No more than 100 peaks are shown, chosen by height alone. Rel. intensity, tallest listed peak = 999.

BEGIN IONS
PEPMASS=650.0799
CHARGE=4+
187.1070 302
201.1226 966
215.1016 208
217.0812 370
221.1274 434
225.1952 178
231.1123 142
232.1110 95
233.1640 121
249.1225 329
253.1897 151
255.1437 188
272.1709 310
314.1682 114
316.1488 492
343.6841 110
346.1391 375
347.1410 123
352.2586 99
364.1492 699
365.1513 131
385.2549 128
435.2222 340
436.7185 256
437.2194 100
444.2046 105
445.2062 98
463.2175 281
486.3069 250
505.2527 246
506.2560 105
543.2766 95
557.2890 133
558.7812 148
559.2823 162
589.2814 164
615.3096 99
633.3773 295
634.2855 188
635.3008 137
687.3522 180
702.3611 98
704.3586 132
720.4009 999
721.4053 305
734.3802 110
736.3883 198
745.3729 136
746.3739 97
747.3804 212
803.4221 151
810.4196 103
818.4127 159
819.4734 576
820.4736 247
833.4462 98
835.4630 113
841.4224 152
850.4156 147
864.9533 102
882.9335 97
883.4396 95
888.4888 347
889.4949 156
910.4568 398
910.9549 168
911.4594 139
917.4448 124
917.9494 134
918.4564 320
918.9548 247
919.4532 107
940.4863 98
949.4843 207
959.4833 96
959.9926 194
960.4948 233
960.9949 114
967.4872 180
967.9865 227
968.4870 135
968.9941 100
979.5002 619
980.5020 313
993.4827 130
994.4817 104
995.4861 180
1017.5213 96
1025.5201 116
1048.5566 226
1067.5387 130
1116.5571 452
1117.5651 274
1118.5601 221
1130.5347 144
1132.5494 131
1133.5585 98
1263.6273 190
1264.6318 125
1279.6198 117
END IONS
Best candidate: none found
Neutral mass: 2596.290 Da

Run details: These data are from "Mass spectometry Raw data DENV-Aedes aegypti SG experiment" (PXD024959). The study's record names Aedes aegypti and Dengue virus. The study looks for Aedes aegypti salivary gland proteins that bind dengue virus particles. Sucrose-purified DENV2 virions were incubated with or without salivary gland extract, re-purified on a sucrose gradient and analysed by LC-MS/MS in three biological replicates. Candidate binders were then tested by RNAi in cells and mosquitoes. Cleaved with trypsin.